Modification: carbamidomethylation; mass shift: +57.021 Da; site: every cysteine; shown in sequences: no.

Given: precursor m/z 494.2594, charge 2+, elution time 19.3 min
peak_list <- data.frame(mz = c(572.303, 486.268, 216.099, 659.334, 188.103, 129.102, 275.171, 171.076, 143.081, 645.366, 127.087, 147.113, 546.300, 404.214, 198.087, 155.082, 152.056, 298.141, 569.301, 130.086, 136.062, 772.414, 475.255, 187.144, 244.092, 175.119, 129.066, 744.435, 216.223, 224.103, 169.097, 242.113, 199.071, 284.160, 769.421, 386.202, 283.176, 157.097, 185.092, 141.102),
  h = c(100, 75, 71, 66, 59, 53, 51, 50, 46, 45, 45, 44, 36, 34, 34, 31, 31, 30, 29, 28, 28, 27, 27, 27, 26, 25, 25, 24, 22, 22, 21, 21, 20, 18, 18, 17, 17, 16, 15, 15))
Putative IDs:
- NTLSPAEGAK (confidence 99%)
Formula: C41H70N12O16
Intensity explained: 54%
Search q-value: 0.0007
Protein's organism: Proteus mirabilis
Neutral mass: 986.504 Da
What each peak is:
  129.066 internal-GA
  129.102 y(1)-H2O
  130.086 y(1)-NH3
  141.102 internal-PA-CO
  147.113 y(1)
  157.097 internal-SP-CO
  169.097 internal-PA
  185.092 internal-SP
  188.103 a(2)
  198.087 b(2)-H2O
  199.071 b(2)-NH3
  216.099 b(2)
  275.171 y(3)
  298.141 internal-PAE
  386.202 y(4)-H2O
  404.214 y(4)
  475.255 y(5)
  572.303 y(6)
  659.334 y(7)
  772.414 y(8)

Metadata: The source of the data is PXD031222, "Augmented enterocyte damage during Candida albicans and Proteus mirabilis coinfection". Species in the dataset: Candida albicans and Proteus mirabilis HI4320. Sample conditions: strain: HI4320; medium: KBM cell culture medium; treatment: none (unconditioned medium); time: 5 h. Proteolysis was carried out with trypsin. The instrument used was Q Exactive HF.